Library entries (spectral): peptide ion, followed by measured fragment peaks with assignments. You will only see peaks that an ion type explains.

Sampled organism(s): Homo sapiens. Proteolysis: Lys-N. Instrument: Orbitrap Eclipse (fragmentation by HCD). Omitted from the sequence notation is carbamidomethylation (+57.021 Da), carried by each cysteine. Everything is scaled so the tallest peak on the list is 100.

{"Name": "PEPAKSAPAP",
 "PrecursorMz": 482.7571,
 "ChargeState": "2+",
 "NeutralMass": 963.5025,
 "msms": [[169.097, 16, "y2-H2O"], [187.107, 7, "y2"], [199.107, 100, "a2"], [227.102, 64, "b2"], [284.160, 15, "y3"], [297.191, 25, "internal PAK"], [327.165, 6, "internal SAPA"], [355.196, 5, "y4"], [369.709, 12, "y8++"], [384.223, 6, "internal PAKS"], [395.193, 4, "b4"], [425.227, 3, "b9++"], [455.259, 46, "internal PAKSA"], [552.312, 7, "y6-H2O"], [570.322, 5, "y6"], [623.348, 54, "y7-H2O"], [641.353, 8, "y7"], [663.348, 4, "b7-H2O"], [681.353, 10, "b7"], [738.411, 86, "y8"], [821.453, 4, "a9"], [849.444, 14, "b9"], [867.460, 6, "y9"]]}
Chance of being right: 0.99

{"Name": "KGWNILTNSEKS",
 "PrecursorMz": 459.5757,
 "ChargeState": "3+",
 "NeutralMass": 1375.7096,
 "msms": [[173.092, 22, "y3-H2O++"], [234.145, 22, "y2"], [450.219, 20, "y4"], [469.214, 56, "b4-NH3"], [486.242, 36, "b4"], [564.263, 23, "y5"], [571.332, 28, "a5"], [582.308, 34, "b5-NH3"], [599.328, 100, "b5"], [665.309, 66, "y6"], [778.388, 13, "y7"]]}
Chance of being right: 0.99

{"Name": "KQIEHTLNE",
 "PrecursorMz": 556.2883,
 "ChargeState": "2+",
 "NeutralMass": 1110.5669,
 "msms": [[148.060, 39, "y1"], [228.136, 20, "internal LN"], [239.150, 24, "b2-H2O"], [240.133, 36, "b2-NH3"], [245.076, 60, "y2-NH3"], [262.102, 100, "y2"], [318.675, 32, "b5++"], [360.195, 68, "b6-H2O++"], [369.200, 66, "b6++"], [416.734, 20, "b7-H2O++"], [425.744, 25, "b7++"], [474.248, 39, "b8-NH3++"], [481.240, 27, "internal IEHT"], [482.761, 38, "b8++"], [547.288, 21, "precursor-H2O++"], [547.776, 48, "precursor-NH3++"], [613.286, 34, "y5"], [636.345, 65, "b5"], [719.383, 35, "b6-H2O"], [737.385, 54, "b6"], [832.472, 22, "b7-H2O"], [837.410, 25, "y7-H2O"], [838.402, 21, "y7-NH3"], [850.472, 44, "b7"], [855.417, 30, "y7"], [966.454, 46, "y8-NH3"], [983.489, 35, "y8"]]}
Chance of being right: 0.99

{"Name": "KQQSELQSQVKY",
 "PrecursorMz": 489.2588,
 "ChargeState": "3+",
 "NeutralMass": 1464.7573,
 "msms": [[120.081, 15, "b2-H2O++"], [136.075, 64, "imm Y"], [182.081, 23, "y1"], [216.096, 43, "internal QS"], [228.170, 23, "internal VK"], [292.141, 14, "b5-H2O++"], [310.176, 63, "y2"], [344.156, 14, "internal QQS"], [385.221, 13, "b3"], [409.243, 18, "y3"], [454.241, 16, "b4-H2O"], [472.252, 15, "b4"], [583.275, 21, "b5-H2O"], [584.271, 26, "b5-NH3"], [601.294, 100, "b5"], [624.333, 66, "y5"], [714.371, 44, "b6"], [735.369, 31, "y6-NH3"], [752.385, 27, "y6"]]}
Chance of being right: 0.99